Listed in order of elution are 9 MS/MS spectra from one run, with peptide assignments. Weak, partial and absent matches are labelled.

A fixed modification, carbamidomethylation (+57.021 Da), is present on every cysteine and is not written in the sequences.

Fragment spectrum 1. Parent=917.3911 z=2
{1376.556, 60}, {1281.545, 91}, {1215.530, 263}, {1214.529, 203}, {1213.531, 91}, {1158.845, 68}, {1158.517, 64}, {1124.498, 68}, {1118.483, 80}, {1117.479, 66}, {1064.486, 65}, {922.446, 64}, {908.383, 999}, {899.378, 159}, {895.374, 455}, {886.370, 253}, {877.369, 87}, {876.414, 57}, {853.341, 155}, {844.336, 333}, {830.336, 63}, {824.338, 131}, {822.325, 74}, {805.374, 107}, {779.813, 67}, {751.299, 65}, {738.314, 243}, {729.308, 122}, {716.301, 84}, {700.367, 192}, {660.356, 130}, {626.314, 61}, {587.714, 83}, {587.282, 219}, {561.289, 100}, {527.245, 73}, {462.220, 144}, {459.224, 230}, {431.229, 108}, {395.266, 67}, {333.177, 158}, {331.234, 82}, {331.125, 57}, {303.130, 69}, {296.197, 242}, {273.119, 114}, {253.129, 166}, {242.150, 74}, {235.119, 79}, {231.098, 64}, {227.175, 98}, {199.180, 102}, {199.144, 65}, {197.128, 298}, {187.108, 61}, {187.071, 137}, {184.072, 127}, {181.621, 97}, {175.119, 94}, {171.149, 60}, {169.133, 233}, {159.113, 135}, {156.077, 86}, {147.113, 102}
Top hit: SVGDGETVEFDVVEGEK and a calcium ion in place of two protons (+37.947 Da), position not fixed by the fragments
Confidence: 0.90
Marked peaks:
{1376.556, 60} none, {1281.545, 91} none, {1215.530, 263} none, {1214.529, 203} none, {1213.531, 91} none, {1158.845, 68} none, {1158.517, 64} none, {1124.498, 68} none, {1118.483, 80} none, {1117.479, 66} none, {1064.486, 65} none, {922.446, 64} y8, {908.383, 999} p-H2O^2, {899.378, 159} none, {895.374, 455} none, {886.370, 253} none, {877.369, 87} none, {876.414, 57} none, {853.341, 155} none, {844.336, 333} none, {830.336, 63} none, {824.338, 131} y15^2, {822.325, 74} none, {805.374, 107} none, {779.813, 67} none, {751.299, 65} none, {738.314, 243} y13^2, {729.308, 122} y13-H2O^2, {716.301, 84} none, {700.367, 192} none, {660.356, 130} y6, {626.314, 61} none, {587.714, 83} none, {587.282, 219} none, {561.289, 100} y5, {527.245, 73} none, {462.220, 144} y4, {459.224, 230} none, {431.229, 108} none, {395.266, 67} none, {333.177, 158} y3, {331.234, 82} none, {331.125, 57} none, {303.130, 69} none, {296.197, 242} none, {273.119, 114} none, {253.129, 166} none, {242.150, 74} none, {235.119, 79} none, {231.098, 64} none, {227.175, 98} none, {199.180, 102} none, {199.144, 65} none, {197.128, 298} none, {187.108, 61} b2, {187.071, 137} none, {184.072, 127} none, {181.621, 97} none, {175.119, 94} none, {171.149, 60} none, {169.133, 233} none, {159.113, 135} a2, {156.077, 86} none, {147.113, 102} y1

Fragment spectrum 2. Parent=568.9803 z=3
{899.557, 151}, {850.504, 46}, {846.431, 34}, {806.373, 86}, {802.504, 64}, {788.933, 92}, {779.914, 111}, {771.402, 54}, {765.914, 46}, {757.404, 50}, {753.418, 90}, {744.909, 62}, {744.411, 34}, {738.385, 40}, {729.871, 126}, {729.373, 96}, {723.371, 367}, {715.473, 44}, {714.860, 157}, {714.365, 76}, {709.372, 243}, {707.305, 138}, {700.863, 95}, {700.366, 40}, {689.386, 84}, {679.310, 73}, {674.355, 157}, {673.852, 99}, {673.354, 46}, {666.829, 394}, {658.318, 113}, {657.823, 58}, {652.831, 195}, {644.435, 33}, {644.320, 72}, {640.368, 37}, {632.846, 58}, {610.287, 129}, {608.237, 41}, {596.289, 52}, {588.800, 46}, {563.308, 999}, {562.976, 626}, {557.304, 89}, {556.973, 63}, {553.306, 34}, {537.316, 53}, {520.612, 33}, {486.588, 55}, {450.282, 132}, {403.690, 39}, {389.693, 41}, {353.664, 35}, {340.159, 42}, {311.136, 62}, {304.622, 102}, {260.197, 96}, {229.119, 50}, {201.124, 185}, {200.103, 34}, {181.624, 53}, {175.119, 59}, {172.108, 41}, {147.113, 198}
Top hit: QAQIEVVPSASALIIK with a calcium ion in place of two protons (+37.947 Da); the site is not settled
Confidence: 0.90
Marked peaks:
{899.557, 151} y9, {850.504, 46} none, {846.431, 34} none, {806.373, 86} b7, {802.504, 64} y8, {788.933, 92} y15^2, {779.914, 111} none, {771.402, 54} none, {765.914, 46} none, {757.404, 50} none, {753.418, 90} y14^2, {744.909, 62} y14-NH3^2, {744.411, 34} y14-H2O^2, {738.385, 40} none, {729.871, 126} none, {729.373, 96} none, {723.371, 367} none, {715.473, 44} y7, {714.860, 157} none, {714.365, 76} none, {709.372, 243} none, {707.305, 138} b6, {700.863, 95} none, {700.366, 40} none, {689.386, 84} y13^2, {679.310, 73} a6, {674.355, 157} none, {673.852, 99} none, {673.354, 46} none, {666.829, 394} none, {658.318, 113} none, {657.823, 58} none, {652.831, 195} none, {644.435, 33} y6, {644.320, 72} none, {640.368, 37} none, {632.846, 58} y12^2, {610.287, 129} none, {608.237, 41} b5, {596.289, 52} none, {588.800, 46} none, {563.308, 999} p-NH3^3, {562.976, 626} p-H2O^3, {557.304, 89} none, {556.973, 63} none, {553.306, 34} none, {537.316, 53} none, {520.612, 33} none, {486.588, 55} none, {450.282, 132} y9^2, {403.690, 39} none, {389.693, 41} none, {353.664, 35} none, {340.159, 42} none, {311.136, 62} b3-NH3, {304.622, 102} none, {260.197, 96} y2, {229.119, 50} none, {201.124, 185} none, {200.103, 34} b2, {181.624, 53} none, {175.119, 59} none, {172.108, 41} a2, {147.113, 198} y1

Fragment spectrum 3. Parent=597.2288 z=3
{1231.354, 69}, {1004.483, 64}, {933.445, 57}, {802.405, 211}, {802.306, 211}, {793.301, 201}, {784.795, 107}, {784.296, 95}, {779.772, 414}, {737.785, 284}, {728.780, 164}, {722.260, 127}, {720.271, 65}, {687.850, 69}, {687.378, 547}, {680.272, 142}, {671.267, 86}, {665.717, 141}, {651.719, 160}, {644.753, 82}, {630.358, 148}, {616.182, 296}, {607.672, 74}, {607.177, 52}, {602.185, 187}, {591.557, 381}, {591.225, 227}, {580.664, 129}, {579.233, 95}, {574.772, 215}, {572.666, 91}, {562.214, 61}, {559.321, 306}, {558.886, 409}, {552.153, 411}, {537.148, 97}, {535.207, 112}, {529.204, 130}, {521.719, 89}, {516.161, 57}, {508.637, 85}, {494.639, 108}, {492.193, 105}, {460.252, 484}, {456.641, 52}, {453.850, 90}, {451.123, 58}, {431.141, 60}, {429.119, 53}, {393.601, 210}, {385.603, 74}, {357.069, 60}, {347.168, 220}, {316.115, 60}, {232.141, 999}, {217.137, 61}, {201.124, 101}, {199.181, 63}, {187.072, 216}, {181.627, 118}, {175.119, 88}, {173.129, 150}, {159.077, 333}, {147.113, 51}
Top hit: DAEDAMDAMDGAVLDGR with a calcium ion in place of two protons (+37.947 Da); the site is not settled
Confidence: 0.90
Source protein: Serine/arginine-rich splicing factor 2 (A0A8C2MYX4)
Marked peaks:
{1231.354, 69} b12, {1004.483, 64} y10, {933.445, 57} y9, {802.405, 211} y8, {802.306, 211} y15^2, {793.301, 201} y15-H2O^2, {784.795, 107} none, {784.296, 95} none, {779.772, 414} none, {737.785, 284} y14^2, {728.780, 164} y14-H2O^2, {722.260, 127} none, {720.271, 65} none, {687.850, 69} none, {687.378, 547} y7, {680.272, 142} y13^2, {671.267, 86} y13-H2O^2, {665.717, 141} none, {651.719, 160} none, {644.753, 82} y12^2, {630.358, 148} y6, {616.182, 296} none, {607.672, 74} none, {607.177, 52} none, {602.185, 187} none, {591.557, 381} p-NH3^3, {591.225, 227} p-H2O^3, {580.664, 129} none, {579.233, 95} y11^2, {574.772, 215} none, {572.666, 91} none, {562.214, 61} none, {559.321, 306} y5, {558.886, 409} y16^3, {552.153, 411} none, {537.148, 97} none, {535.207, 112} y15^3, {529.204, 130} none, {521.719, 89} none, {516.161, 57} none, {508.637, 85} none, {494.639, 108} none, {492.193, 105} y14^3, {460.252, 484} y4, {456.641, 52} none, {453.850, 90} none, {451.123, 58} none, {431.141, 60} b4, {429.119, 53} none, {393.601, 210} none, {385.603, 74} none, {357.069, 60} none, {347.168, 220} y3, {316.115, 60} b3, {232.141, 999} y2, {217.137, 61} none, {201.124, 101} none, {199.181, 63} none, {187.072, 216} b2, {181.627, 118} none, {175.119, 88} y1, {173.129, 150} none, {159.077, 333} a2, {147.113, 51} none

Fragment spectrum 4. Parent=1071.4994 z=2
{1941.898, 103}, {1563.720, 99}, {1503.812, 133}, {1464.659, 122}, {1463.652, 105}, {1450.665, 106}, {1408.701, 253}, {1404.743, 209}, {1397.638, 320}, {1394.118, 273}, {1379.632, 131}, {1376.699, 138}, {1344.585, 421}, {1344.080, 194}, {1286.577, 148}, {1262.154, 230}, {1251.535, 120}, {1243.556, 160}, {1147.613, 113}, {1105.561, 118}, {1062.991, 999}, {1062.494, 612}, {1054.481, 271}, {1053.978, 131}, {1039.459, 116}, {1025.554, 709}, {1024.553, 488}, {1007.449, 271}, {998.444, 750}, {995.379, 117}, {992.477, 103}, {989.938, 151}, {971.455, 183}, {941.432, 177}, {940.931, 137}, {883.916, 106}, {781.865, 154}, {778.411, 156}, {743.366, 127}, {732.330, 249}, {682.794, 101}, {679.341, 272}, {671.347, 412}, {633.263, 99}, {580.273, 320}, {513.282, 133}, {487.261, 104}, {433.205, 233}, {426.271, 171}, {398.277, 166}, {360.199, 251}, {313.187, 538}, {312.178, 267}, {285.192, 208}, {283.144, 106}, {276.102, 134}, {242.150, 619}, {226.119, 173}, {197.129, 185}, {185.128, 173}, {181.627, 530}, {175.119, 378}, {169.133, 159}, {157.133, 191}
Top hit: GMSLNLEPDNVGVVVFGNDK plus a calcium ion in place of two protons (+37.947 Da), site not determined
Confidence: 0.40
Marked peaks:
{1941.898, 103} none, {1563.720, 99} none, {1503.812, 133} none, {1464.659, 122} b14 13C, {1463.652, 105} b14, {1450.665, 106} none, {1408.701, 253} none, {1404.743, 209} none, {1397.638, 320} none, {1394.118, 273} none, {1379.632, 131} none, {1376.699, 138} none, {1344.585, 421} none, {1344.080, 194} none, {1286.577, 148} none, {1262.154, 230} none, {1251.535, 120} none, {1243.556, 160} none, {1147.613, 113} y11, {1105.561, 118} none, {1062.991, 999} p-NH3^2, {1062.494, 612} p-H2O^2, {1054.481, 271} none, {1053.978, 131} none, {1039.459, 116} none, {1025.554, 709} none, {1024.553, 488} none, {1007.449, 271} none, {998.444, 750} none, {995.379, 117} b9, {992.477, 103} none, {989.938, 151} none, {971.455, 183} none, {941.432, 177} none, {940.931, 137} none, {883.916, 106} none, {781.865, 154} none, {778.411, 156} y7, {743.366, 127} none, {732.330, 249} none, {682.794, 101} none, {679.341, 272} y6, {671.347, 412} y13-H2O^2, {633.263, 99} none, {580.273, 320} y5, {513.282, 133} none, {487.261, 104} none, {433.205, 233} y4, {426.271, 171} none, {398.277, 166} none, {360.199, 251} none, {313.187, 538} none, {312.178, 267} none, {285.192, 208} none, {283.144, 106} none, {276.102, 134} b3, {242.150, 619} none, {226.119, 173} none, {197.129, 185} none, {185.128, 173} none, {181.627, 530} none, {175.119, 378} none, {169.133, 159} none, {157.133, 191} none

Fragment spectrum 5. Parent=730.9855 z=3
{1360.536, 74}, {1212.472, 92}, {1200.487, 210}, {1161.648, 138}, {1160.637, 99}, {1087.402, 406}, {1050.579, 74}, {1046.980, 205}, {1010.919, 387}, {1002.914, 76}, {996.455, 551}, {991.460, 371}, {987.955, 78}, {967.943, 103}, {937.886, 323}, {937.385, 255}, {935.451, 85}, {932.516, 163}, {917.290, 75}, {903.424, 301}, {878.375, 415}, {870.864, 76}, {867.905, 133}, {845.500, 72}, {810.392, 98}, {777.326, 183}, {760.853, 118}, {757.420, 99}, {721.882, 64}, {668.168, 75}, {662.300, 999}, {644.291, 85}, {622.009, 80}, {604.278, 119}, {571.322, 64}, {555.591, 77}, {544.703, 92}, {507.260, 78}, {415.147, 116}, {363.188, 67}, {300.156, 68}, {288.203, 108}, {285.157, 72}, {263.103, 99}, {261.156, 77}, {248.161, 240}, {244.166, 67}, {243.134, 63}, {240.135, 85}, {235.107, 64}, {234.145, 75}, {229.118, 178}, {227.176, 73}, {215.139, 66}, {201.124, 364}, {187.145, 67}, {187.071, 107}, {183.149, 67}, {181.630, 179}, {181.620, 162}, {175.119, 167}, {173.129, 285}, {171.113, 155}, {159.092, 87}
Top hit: GLFDEEMNEILTDPSDDTK plus a sodium ion in place of a proton (+21.982 Da), site not determined
Confidence: 0.90
Marked peaks:
{1360.536, 74} none, {1212.472, 92} none, {1200.487, 210} b10, {1161.648, 138} none, {1160.637, 99} none, {1087.402, 406} b9, {1050.579, 74} none, {1046.980, 205} none, {1010.919, 387} y17^2, {1002.914, 76} none, {996.455, 551} none, {991.460, 371} y9, {987.955, 78} none, {967.943, 103} none, {937.886, 323} y16^2 13C, {937.385, 255} y16^2, {935.451, 85} none, {932.516, 163} none, {917.290, 75} none, {903.424, 301} none, {878.375, 415} y8, {870.864, 76} y15-H2O^2, {867.905, 133} none, {845.500, 72} none, {810.392, 98} none, {777.326, 183} y7, {760.853, 118} none, {757.420, 99} none, {721.882, 64} none, {668.168, 75} none, {662.300, 999} y6, {644.291, 85} y6-H2O, {622.009, 80} none, {604.278, 119} none, {571.322, 64} none, {555.591, 77} none, {544.703, 92} none, {507.260, 78} none, {415.147, 116} int(DPSD), {363.188, 67} y3, {300.156, 68} none, {288.203, 108} none, {285.157, 72} none, {263.103, 99} none, {261.156, 77} none, {248.161, 240} y2, {244.166, 67} none, {243.134, 63} none, {240.135, 85} none, {235.107, 64} none, {234.145, 75} none, {229.118, 178} none, {227.176, 73} none, {215.139, 66} none, {201.124, 364} none, {187.145, 67} none, {187.071, 107} none, {183.149, 67} none, {181.630, 179} none, {181.620, 162} none, {175.119, 167} none, {173.129, 285} none, {171.113, 155} b2, {159.092, 87} none

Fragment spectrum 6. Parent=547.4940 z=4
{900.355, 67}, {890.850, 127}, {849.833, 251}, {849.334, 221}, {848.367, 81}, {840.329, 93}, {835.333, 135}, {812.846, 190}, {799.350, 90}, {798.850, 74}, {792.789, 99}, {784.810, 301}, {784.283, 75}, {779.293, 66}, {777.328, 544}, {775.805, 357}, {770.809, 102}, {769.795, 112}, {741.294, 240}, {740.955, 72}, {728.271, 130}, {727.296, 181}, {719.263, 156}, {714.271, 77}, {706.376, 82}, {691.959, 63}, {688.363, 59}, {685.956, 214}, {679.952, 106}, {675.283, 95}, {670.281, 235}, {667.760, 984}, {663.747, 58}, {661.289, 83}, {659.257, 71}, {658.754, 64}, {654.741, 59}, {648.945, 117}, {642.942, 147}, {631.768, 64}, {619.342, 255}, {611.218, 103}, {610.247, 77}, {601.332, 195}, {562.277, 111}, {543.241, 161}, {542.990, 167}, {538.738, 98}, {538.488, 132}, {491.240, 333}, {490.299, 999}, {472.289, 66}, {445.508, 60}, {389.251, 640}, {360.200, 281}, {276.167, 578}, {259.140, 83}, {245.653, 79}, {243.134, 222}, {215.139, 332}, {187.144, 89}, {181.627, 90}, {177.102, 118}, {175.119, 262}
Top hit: IEIESFFEGEDFSETLTR with a calcium ion in place of two protons (+37.947 Da); the site is not settled
Confidence: 0.40
Marked peaks:
{900.355, 67} none, {890.850, 127} none, {849.833, 251} none, {849.334, 221} none, {848.367, 81} none, {840.329, 93} none, {835.333, 135} none, {812.846, 190} none, {799.350, 90} none, {798.850, 74} none, {792.789, 99} none, {784.810, 301} none, {784.283, 75} none, {779.293, 66} none, {777.328, 544} none, {775.805, 357} none, {770.809, 102} none, {769.795, 112} none, {741.294, 240} none, {740.955, 72} none, {728.271, 130} none, {727.296, 181} none, {719.263, 156} none, {714.271, 77} none, {706.376, 82} y6, {691.959, 63} none, {688.363, 59} y6-H2O, {685.956, 214} none, {679.952, 106} none, {675.283, 95} none, {670.281, 235} none, {667.760, 984} none, {663.747, 58} none, {661.289, 83} none, {659.257, 71} none, {658.754, 64} none, {654.741, 59} none, {648.945, 117} none, {642.942, 147} none, {631.768, 64} none, {619.342, 255} y5, {611.218, 103} none, {610.247, 77} none, {601.332, 195} y5-H2O, {562.277, 111} none, {543.241, 161} p-NH3^4, {542.990, 167} p-H2O^4, {538.738, 98} none, {538.488, 132} none, {491.240, 333} none, {490.299, 999} y4, {472.289, 66} y4-H2O, {445.508, 60} none, {389.251, 640} y3, {360.200, 281} none, {276.167, 578} y2, {259.140, 83} y2-NH3, {245.653, 79} y4^2, {243.134, 222} b2, {215.139, 332} a2, {187.144, 89} none, {181.627, 90} none, {177.102, 118} none, {175.119, 262} y1

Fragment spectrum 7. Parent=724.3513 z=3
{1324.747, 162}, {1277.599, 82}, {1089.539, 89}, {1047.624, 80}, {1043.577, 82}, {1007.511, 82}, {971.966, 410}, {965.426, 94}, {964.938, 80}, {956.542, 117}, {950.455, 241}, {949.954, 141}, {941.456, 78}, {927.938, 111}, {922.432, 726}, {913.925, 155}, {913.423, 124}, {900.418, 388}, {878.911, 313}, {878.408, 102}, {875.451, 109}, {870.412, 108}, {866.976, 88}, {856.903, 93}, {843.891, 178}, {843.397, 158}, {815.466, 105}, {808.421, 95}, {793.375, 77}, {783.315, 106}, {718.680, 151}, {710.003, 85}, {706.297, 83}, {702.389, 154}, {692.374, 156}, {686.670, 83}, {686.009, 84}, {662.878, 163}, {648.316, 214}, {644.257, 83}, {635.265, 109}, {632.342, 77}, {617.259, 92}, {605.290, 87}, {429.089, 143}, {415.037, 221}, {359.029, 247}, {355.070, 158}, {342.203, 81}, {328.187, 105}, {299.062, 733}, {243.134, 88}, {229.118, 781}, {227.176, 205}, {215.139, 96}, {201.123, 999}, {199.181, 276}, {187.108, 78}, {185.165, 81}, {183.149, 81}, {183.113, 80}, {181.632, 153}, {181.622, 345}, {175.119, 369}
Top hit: DLVSATALVTAEMEGTQQLR plus a calcium ion in place of two protons (+37.947 Da), site not determined
Confidence: 0.30
Marked peaks:
{1324.747, 162} none, {1277.599, 82} none, {1089.539, 89} none, {1047.624, 80} none, {1043.577, 82} none, {1007.511, 82} none, {971.966, 410} y18^2, {965.426, 94} none, {964.938, 80} none, {956.542, 117} none, {950.455, 241} none, {949.954, 141} none, {941.456, 78} none, {927.938, 111} none, {922.432, 726} y17^2, {913.925, 155} y17-NH3^2, {913.423, 124} y17-H2O^2, {900.418, 388} none, {878.911, 313} y16^2, {878.408, 102} none, {875.451, 109} none, {870.412, 108} none, {866.976, 88} none, {856.903, 93} none, {843.891, 178} y15^2 13C, {843.397, 158} y15^2, {815.466, 105} none, {808.421, 95} none, {793.375, 77} none, {783.315, 106} none, {718.680, 151} p-NH3^3, {710.003, 85} none, {706.297, 83} none, {702.389, 154} y6, {692.374, 156} none, {686.670, 83} none, {686.009, 84} y19^3, {662.878, 163} none, {648.316, 214} y18^3, {644.257, 83} none, {635.265, 109} none, {632.342, 77} none, {617.259, 92} none, {605.290, 87} none, {429.089, 143} none, {415.037, 221} none, {359.029, 247} none, {355.070, 158} none, {342.203, 81} none, {328.187, 105} b3, {299.062, 733} none, {243.134, 88} none, {229.118, 781} b2, {227.176, 205} none, {215.139, 96} none, {201.123, 999} a2, {199.181, 276} none, {187.108, 78} none, {185.165, 81} none, {183.149, 81} none, {183.113, 80} none, {181.632, 153} none, {181.622, 345} none, {175.119, 369} y1

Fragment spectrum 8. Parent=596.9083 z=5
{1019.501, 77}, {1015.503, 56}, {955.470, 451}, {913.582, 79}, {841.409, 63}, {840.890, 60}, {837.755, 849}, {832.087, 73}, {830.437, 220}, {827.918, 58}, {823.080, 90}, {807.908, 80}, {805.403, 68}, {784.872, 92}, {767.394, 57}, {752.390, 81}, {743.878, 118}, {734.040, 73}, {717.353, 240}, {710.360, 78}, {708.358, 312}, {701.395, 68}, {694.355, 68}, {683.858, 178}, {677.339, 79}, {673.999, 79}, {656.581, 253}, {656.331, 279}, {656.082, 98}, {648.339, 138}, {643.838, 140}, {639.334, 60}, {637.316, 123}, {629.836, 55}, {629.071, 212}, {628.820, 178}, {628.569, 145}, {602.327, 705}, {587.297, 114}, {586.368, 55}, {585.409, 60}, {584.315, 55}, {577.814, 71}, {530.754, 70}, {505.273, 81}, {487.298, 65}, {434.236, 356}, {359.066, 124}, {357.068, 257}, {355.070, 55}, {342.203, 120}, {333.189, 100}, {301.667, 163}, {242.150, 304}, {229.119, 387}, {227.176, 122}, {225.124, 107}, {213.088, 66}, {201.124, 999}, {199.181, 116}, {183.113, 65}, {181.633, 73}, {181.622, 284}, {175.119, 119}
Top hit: DLLQPDVAVALLEAQAGTGHIIDPATSAR + a calcium ion in place of two protons (+37.947 Da) (site open)
Confidence: 0.90
Marked peaks:
{1019.501, 77} b20^2, {1015.503, 56} y20^2, {955.470, 451} none, {913.582, 79} none, {841.409, 63} none, {840.890, 60} none, {837.755, 849} y25^3, {832.087, 73} none, {830.437, 220} y8, {827.918, 58} none, {823.080, 90} none, {807.908, 80} none, {805.403, 68} y24^3, {784.872, 92} none, {767.394, 57} none, {752.390, 81} none, {743.878, 118} none, {734.040, 73} y22^3, {717.353, 240} y7, {710.360, 78} y21^3, {708.358, 312} none, {701.395, 68} none, {694.355, 68} none, {683.858, 178} y14^2, {677.339, 79} y20^3, {673.999, 79} none, {656.581, 253} none, {656.331, 279} none, {656.082, 98} none, {648.339, 138} y13^2, {643.838, 140} none, {639.334, 60} y13-H2O^2, {637.316, 123} none, {629.836, 55} none, {629.071, 212} none, {628.820, 178} none, {628.569, 145} none, {602.327, 705} y6, {587.297, 114} none, {586.368, 55} none, {585.409, 60} none, {584.315, 55} y6-H2O, {577.814, 71} none, {530.754, 70} none, {505.273, 81} y5, {487.298, 65} none, {434.236, 356} y4, {359.066, 124} none, {357.068, 257} none, {355.070, 55} none, {342.203, 120} b3, {333.189, 100} y3, {301.667, 163} y6^2, {242.150, 304} int(LQ), {229.119, 387} b2, {227.176, 122} int(LL), {225.124, 107} none, {213.088, 66} int(PD), {201.124, 999} a2, {199.181, 116} int(LL-CO), {183.113, 65} none, {181.633, 73} none, {181.622, 284} none, {175.119, 119} y1

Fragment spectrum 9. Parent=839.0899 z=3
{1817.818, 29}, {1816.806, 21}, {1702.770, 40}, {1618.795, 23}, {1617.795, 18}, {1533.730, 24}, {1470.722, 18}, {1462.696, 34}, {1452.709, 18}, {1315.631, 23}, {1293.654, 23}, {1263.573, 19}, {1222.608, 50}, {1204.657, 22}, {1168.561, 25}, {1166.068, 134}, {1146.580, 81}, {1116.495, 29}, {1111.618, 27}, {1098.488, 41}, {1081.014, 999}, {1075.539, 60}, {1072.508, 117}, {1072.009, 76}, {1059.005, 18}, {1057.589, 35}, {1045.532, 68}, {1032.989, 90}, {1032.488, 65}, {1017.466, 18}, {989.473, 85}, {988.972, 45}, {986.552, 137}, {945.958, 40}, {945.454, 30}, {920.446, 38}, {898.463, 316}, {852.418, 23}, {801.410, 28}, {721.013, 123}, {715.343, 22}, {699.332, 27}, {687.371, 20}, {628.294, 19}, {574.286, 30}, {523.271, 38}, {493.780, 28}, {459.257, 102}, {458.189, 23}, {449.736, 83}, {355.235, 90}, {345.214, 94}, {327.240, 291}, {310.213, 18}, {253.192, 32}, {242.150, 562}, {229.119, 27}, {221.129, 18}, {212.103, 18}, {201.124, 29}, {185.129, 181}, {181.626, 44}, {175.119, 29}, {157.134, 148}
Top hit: unknown

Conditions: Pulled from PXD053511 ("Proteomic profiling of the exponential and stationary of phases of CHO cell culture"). The biological material was derived from Cricetulus griseus. A non-antibody-producing CHO-K1GS cell line was grown in shake flasks to compare the proteome of exponential and stationary growth phases. Cells were harvested at 96 h (exponential, n = 4 flasks) and at 168 h (stationary, n = 4 flasks) after seeding. Recorded for this sample: strain: CHO-K1GS (non-antibody producing); material: cell pellet; medium: CD FortiCHO with 4 mM L-glutamine; treatment: cycloheximide before harvest; dose: 100 µg/ml for 5 min; time: 96 h (exponential phase). Cleaved with trypsin. How were the spectra acquired? On Orbitrap Eclipse, using HCD.